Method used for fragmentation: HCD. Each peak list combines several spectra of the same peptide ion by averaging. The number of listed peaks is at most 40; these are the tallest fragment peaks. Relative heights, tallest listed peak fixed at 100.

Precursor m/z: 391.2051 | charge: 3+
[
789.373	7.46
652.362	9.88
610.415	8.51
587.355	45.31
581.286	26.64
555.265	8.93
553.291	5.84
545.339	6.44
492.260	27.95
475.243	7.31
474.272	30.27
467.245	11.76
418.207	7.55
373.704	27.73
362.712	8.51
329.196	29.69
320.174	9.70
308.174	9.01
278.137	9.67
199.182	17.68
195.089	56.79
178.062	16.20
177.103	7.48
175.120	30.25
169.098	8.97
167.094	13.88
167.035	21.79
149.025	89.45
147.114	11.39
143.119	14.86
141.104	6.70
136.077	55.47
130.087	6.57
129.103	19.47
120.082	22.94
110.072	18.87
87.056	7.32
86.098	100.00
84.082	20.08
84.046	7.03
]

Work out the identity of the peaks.
87.056: imm. N
120.082: imm. F
136.077: imm. Y
175.120: y1
320.174: b2
329.196: y3
467.245: b3
492.260: y4
553.291: a4
581.286: b4

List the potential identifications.
1. RYFNVYGPR (confidence 99%)

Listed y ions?
y1, y3 and y4.

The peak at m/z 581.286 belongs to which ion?
The identity of the m/z 581.286 peak is b4: the first 4 residues (RYFN), charge 1+.